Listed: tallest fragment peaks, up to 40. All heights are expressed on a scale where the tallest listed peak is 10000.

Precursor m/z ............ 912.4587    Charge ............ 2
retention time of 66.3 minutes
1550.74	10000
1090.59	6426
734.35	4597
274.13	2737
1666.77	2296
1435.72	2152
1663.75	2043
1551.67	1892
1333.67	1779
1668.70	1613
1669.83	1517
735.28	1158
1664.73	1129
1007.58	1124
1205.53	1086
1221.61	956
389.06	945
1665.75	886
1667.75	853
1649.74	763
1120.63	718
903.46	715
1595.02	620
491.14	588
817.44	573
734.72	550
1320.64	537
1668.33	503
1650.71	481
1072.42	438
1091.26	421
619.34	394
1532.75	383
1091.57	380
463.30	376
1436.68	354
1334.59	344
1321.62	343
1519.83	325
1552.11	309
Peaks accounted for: 274.13 = y(2); 389.06 = y(3); 817.44 = y(7); 1090.59 = y(10); 1205.53 = y(11); 1333.67 = y(12); 619.34 = b(2); 734.35 = b(3); 1007.58 = b(6); 1120.63 = b(7); 1221.61 = b(8); 1320.64 = b(9); 1435.72 = b(10); 1550.74 = b(11); 1649.74 = b(12); 1072.42 = y(10)-H2O; 1532.75 = b(11)-H2O; 463.30 = a(1); 903.46 = precursor-H2O++; 1321.62 = b(9) M+1; 1334.59 = y(12) M+1; 1436.68 = b(10) M+1; 1551.67 = b(11) M+1; 1650.71 = b(12) M+1
Likeliest peptide: (tmtpro)-WQDGSELTVDDVR
How sure: 0.99
Modifications: a TMTpro tag on the N-terminus
Theoretical neutral mass: 1822.9022 Da
Mass error: +0.4 ppm
Explained intensity: 73%
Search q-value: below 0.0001
Taxon: Streptomyces formicae
Observed mass: 1822.903 Da
Order taken from the database: G4-E6

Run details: The sample was sourced from Streptomyces formicae. The sample: material: whole-cell biomass; medium: SFM agar; time: 5 days growth. Peptides were generated by digestion with trypsin. Data were collected with CID fragmentation on Orbitrap Eclipse. Fragment tolerance: 0.5 m/z.